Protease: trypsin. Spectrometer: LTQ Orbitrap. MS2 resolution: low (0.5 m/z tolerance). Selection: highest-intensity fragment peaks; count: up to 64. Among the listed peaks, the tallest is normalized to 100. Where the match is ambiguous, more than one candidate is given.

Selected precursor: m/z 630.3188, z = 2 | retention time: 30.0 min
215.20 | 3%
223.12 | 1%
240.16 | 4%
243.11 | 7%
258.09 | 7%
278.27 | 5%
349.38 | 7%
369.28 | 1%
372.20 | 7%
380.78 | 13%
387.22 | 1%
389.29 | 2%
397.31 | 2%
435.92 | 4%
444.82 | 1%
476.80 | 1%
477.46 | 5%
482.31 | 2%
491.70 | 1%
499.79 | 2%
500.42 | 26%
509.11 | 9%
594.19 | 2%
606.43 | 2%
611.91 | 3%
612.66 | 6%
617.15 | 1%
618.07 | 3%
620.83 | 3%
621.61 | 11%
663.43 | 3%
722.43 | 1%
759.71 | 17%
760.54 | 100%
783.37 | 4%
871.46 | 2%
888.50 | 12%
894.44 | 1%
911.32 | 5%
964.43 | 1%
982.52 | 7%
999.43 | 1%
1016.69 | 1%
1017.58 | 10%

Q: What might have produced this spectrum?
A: LEEQPGEQAPR(+6), 99%

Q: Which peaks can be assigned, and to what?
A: 215.20 (a2), 243.11 (b2), 278.27 (y2), 349.38 (y3), 372.20 (b3), 380.78 (y7++), 435.92 (y8-H2O++), 477.46 (y4), 500.42 (b4), 509.11 (y9++), 606.43 (y5), 621.61 (prec-H2O++), 663.43 (y6), 760.54 (y7), 783.37 (b7), 888.50 (y8), 911.32 (b8), 982.52 (b9), 1017.58 (y9)

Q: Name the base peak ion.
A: For m/z 760.54, the assignment is y7: the last 7 residues (PGEQAPR), charge 1+.

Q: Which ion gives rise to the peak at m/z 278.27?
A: Assignment for m/z 278.27: y2, i.e. the last 2 residues (PR), charge 1+.

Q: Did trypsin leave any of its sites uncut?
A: No site was missed.